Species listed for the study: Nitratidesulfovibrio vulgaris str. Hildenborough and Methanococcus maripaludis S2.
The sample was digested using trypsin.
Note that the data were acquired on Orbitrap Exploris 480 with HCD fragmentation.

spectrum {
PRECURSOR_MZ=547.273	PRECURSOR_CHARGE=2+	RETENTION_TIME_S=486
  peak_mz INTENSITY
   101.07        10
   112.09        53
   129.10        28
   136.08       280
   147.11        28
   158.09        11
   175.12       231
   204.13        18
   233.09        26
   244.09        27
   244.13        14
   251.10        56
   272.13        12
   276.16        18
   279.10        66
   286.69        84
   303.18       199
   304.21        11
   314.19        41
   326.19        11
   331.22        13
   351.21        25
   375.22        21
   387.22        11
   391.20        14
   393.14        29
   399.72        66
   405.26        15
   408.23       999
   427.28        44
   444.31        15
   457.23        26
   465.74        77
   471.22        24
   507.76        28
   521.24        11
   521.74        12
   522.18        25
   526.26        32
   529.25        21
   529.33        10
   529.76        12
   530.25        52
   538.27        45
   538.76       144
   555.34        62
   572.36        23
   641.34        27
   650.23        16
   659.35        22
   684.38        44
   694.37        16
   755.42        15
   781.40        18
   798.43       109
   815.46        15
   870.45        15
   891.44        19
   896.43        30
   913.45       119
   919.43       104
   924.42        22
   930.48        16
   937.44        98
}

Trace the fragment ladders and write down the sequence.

Neutral precursor mass: 1092.531 Da, from m/z 547.273 at charge 2+.

Here is the y series, read from the C-terminus and starting from water plus a proton (19.018):
y1 175.12: +156.10 = R
y2 331.22: +156.10 = R
y3 444.31: +113.09 = L/I
y4 572.36: +128.05 = Q
y6 815.46: +243.10 = a gap that fits D + Q, or E + N, or G + W (order open)
y7 930.48: +115.02 = D
Gap from the last y ion to MH+: 163.06 = Y

b fragments, read from the N-terminus, starting with one proton (1.007):
b2 279.10: +278.09 = a gap that fits D + Y, or F + M, or M + M(+15.99) (order open)
b3 393.14: +114.04 = N
b4 522.18: +129.04 = E
b? 919.43: +397.25 = a stretch that the mass alone does not identify
Gap between the last b ion and the whole peptide (MH+, less water): 156.10 = R

The peptide assignment is YDNEQIRR, for which the calculated mass is 1092.531 Da. The mass differences alone cannot distinguish L from I.

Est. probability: 0.99
What each peak is:
| m/z | ion |
|---|---|
| 101.07 | Imm-Q |
| 112.09 | Imm-R-17 |
| 136.08 | Imm-Y |
| 158.09 | y1-17 |
| 175.12 | y1 |
| 244.09 | internal NE |
| 251.10 | a2 |
| 279.10 | b2 |
| 286.69 | y4(2+) |
| 314.19 | y2-17 |
| 331.22 | y2 |
| 351.21 | y5(2+) |
| 393.14 | b3 |
| 399.72 | y6-17(2+) |
| 408.23 | y6(2+) |
| 427.28 | y3-17 |
| 444.31 | y3 |
| 457.23 | y7-17(2+) |
| 465.74 | y7(2+) |
| 522.18 | b4 |
| 538.27 | precursor-18(2+) |
| 538.76 | precursor-17(2+) |
| 555.34 | y4-17 |
| 572.36 | y4 |
| 684.38 | y5-17 |
| 798.43 | y6-17 |
| 815.46 | y6 |
| 891.44 | a7 |
| 913.45 | y7-17 |
| 919.43 | b7 |
| 930.48 | y7 |